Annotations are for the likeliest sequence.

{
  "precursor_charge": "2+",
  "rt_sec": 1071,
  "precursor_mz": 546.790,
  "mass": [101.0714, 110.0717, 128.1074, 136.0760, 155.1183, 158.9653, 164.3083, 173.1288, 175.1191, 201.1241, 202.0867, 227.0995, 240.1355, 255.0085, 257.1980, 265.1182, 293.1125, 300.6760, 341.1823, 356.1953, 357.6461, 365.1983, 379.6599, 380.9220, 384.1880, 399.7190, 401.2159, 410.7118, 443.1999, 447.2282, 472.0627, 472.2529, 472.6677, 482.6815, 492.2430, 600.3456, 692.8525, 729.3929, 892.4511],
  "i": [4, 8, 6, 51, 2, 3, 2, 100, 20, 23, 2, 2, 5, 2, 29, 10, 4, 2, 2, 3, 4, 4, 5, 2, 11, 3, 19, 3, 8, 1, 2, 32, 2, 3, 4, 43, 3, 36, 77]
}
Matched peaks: 175.1191 y1, 401.2159 y3, 472.2529 y4, 600.3456 y5, 300.6760 y5++, 729.3929 y6, 365.1983 y6++, 892.4511 y7, 201.1241 b2, 384.1880 y3-NH3, 356.1953 y6-H2O++, 173.1288 a2, 265.1182 int YE-CO, 293.1125 int YE, 492.2430 int YEKA, 136.0760 imm. Y
Proposed peptide: TVYEKAPER (99%)
Formula: C48H77N13O16; Intensity explained: 81%; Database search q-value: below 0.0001; Source protein: Putative ABC transporter substrate-binding protein (TPHV1_330010, A0A0B7GXV5); Residues: 72-80; Neutral mass: 1091.565 Da; Order not fixed by the main ion series: T1-V2, P7-E8

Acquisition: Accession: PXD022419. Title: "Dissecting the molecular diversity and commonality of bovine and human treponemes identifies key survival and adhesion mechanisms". Sample conditions: material: cell pellet. The protein sample was treated with trypsin for digestion. Instrument = Q Exactive.